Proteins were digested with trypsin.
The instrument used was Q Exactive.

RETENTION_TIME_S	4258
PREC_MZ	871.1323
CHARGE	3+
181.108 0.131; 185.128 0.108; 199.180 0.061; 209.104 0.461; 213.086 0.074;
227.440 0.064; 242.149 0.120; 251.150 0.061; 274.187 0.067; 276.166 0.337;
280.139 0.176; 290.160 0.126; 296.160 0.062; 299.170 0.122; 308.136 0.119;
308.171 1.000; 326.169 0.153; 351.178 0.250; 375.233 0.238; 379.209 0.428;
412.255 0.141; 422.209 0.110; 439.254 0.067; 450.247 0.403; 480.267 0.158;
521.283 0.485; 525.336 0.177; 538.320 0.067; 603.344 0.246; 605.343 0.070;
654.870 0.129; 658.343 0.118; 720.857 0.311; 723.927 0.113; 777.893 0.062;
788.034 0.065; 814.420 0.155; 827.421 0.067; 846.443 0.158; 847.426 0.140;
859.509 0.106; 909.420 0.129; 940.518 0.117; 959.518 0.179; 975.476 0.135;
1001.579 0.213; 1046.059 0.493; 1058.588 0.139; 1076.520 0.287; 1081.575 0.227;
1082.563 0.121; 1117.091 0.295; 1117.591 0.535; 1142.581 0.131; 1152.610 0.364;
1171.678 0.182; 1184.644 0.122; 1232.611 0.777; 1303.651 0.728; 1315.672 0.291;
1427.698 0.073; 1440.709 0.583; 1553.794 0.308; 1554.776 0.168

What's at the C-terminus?
Arginine [R].

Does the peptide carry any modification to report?
No, none to report.

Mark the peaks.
{"internal AH-CO": 181.108, "internal AH": 209.104, "internal PD": 213.086, "internal LH": 251.150, "y2": 276.166, "internal AHA": 280.139, "b3-H2O": 290.160, "b3": 308.171, "internal PDL": 326.169, "y6-NH3²⁺": 351.178, "y3": 375.233, "b4": 379.209, "internal PDLL": 439.254, "b5": 450.247, "b10²⁺": 480.267, "b6": 521.283, "internal PDLLV": 538.320, "y5": 603.344, "b13²⁺": 654.870, "y13²⁺": 720.857, "b9": 846.443, "y7": 847.426, "b10": 959.518, "y8": 975.476, "y19²⁺": 1046.059, "b11": 1058.588, "y9": 1076.520, "y20²⁺": 1081.575, "y21²⁺": 1117.091, "y21²⁺ M+1": 1117.591, "y22²⁺": 1152.610, "b12": 1171.678, "y11": 1232.611, "y12": 1303.651, "y13": 1440.709, "y14": 1553.794}

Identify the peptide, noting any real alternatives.
VAHAAAPDLLVLHAGVTQEDLDVTR
Match confidence: confident

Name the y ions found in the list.
y2, y3, y5, y7, y8, y9, y11, y12, y13, y14, y19, y20, y21 and y22.

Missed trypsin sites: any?
It has none.

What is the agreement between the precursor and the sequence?
Calculation gives m/z 871.1328, hence an error of -0.6 ppm.

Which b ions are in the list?
b3, b4, b5, b6, b9, b10, b11, b12 and b13.